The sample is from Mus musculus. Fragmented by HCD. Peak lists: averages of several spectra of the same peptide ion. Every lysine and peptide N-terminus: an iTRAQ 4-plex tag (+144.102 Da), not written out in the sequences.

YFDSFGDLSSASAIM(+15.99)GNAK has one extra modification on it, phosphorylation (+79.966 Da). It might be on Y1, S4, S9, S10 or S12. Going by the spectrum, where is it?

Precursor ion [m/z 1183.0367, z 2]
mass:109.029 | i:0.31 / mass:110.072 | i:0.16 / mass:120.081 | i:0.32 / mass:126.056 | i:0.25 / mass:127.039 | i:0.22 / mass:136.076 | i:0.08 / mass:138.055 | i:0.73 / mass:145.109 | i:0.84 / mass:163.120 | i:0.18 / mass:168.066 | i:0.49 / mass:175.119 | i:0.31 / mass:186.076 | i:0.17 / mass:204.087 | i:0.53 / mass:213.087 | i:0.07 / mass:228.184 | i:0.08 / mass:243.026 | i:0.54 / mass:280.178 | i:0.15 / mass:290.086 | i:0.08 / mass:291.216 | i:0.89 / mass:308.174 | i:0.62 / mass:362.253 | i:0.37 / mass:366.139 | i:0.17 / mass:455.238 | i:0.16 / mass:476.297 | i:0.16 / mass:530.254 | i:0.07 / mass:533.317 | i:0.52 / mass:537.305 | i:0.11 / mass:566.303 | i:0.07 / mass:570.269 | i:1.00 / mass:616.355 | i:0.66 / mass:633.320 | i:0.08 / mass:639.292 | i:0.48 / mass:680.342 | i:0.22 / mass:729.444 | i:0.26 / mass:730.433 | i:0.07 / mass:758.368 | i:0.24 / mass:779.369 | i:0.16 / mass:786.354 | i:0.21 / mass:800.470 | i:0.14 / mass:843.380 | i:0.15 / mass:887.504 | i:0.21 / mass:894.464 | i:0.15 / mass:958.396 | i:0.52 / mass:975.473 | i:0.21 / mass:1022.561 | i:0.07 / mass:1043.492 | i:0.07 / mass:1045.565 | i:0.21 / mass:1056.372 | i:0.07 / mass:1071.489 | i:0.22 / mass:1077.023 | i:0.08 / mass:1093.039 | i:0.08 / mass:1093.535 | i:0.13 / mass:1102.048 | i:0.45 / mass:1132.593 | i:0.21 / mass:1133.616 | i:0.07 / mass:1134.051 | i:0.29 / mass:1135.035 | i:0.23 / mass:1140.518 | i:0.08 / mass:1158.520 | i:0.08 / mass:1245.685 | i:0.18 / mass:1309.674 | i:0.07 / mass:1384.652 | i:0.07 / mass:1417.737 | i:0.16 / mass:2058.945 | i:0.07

The modified residue is S4: YFDS(+79.97)FGDLSSASAIM(+15.99)GNAK. Supporting ion data: b(1) at 308.174, b(2) at 455.238 and b(3) at 570.269. Fit: S4, not Y1. The evidence from b(7) at 1056.372 and y(12) at 1309.674 fits S4 and not S9. S4, not S10, is consistent with b(7) at 1056.372 and y(12) at 1309.674.

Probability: 0.99
Explained peaks: 120.081 [Imm-F], 136.076 [Imm-Y], 145.109 [cleaved tag], 280.178 [a(1)], 291.216 [y(1)], 308.174 [b(1)], 362.253 [y(2)], 455.238 [b(2)], 476.297 [y(3)], 533.317 [y(4)], 570.269 [b(3)], 616.355 [y(5)-CH4SO], 639.292 [b(4)-H3PO4], 680.342 [y(5)], 729.444 [y(6)-CH4SO], 786.354 [b(5)-H3PO4], 800.470 [y(7)-CH4SO], 843.380 [b(6)-H3PO4], 887.504 [y(8)-CH4SO], 958.396 [b(7)-H3PO4], 1022.561 [y(9)], 1045.565 [y(10)-CH4SO], 1056.372 [b(7)], 1071.489 [b(8)-H3PO4], 1134.051 [p-H3PO4 2+], 1158.520 [b(9)-H3PO4], 1245.685 [y(12)-CH4SO], 1309.674 [y(12)], 1417.737 [y(14)-CH4SO]